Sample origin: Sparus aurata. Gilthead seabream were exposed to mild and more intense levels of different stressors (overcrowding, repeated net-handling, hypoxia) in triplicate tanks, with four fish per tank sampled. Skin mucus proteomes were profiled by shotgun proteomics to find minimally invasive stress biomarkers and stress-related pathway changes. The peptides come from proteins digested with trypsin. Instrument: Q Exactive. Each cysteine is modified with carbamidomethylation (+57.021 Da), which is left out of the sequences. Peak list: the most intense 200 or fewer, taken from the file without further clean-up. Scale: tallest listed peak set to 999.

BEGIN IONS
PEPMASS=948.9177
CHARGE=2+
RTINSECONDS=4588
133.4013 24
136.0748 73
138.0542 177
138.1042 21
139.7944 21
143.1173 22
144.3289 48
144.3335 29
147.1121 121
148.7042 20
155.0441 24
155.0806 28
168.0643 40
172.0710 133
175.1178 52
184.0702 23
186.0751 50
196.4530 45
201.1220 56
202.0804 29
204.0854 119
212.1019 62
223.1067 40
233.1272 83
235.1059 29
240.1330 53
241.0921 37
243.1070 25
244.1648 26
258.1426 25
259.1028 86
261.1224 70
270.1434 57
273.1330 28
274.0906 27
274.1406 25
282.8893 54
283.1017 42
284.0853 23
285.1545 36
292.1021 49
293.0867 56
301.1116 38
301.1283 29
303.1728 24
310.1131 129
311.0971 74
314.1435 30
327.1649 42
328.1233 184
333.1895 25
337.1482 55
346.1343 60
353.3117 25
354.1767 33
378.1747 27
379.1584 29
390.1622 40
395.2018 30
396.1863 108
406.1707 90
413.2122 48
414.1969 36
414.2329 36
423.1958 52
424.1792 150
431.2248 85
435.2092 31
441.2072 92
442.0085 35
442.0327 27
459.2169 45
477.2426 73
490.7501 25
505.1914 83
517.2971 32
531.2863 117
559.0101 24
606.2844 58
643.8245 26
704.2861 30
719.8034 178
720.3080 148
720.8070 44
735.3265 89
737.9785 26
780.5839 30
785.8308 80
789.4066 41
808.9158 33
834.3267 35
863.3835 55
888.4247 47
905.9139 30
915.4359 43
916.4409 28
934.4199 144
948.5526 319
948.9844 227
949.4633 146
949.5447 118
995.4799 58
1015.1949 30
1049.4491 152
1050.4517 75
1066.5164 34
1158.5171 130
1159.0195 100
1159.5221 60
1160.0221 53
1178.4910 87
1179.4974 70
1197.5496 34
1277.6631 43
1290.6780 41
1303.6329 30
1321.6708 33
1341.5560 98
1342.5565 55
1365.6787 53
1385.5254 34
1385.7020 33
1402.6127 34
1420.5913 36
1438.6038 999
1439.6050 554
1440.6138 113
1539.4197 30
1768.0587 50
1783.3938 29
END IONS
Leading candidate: GNSSLPYEDAQEESGWK - 99%
Formula: C81H117N21O32; Error: +1.8 ppm; Bonds covered: 14 of 16; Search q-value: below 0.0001; Protein: Transmembrane 9 superfamily member (tm9sf5, A0A671UV79); Measured neutral mass: 1895.821 Da; Order taken from the database: G1-N2, S14-G15
Fragment annotation: y12 1438.6038 | y12 M+1 1439.6050 | b4-H2O 328.1233 | y12(2+) 719.8034 | y9 1049.4491 | y12(2+) M+1 720.3080 | y8 934.4199 | b2 172.0710 | y1 147.1121 | y12 M+2 1440.6138 | y11 1341.5560 | b5-H2O 441.2072 | y6 735.3265 | y10 1178.4910 | b3 259.1028 | a5 431.2248 | internal-PYED 505.1914 | internal-PY-CO 233.1272 | y9 M+1 1050.4517 | y4 477.2426 | Imm-Y 136.0748 | y10 M+1 1179.4974 | internal-PY 261.1224 | b4 346.1343 | y5 606.2844 | internal-SL 201.1220 | y7 863.3835 | y11 M+1 1342.5565 | b5 459.2169 | y12(2+) M+2 720.8070 | internal-PYE 390.1622 | b3-H2O 241.0921 | b13 1420.5913 | internal-PYEDAQ 704.2861 | internal-NS 202.0804 | y2 333.1895 | b2-NH3 155.0441 | internal-NS-H2O 184.0702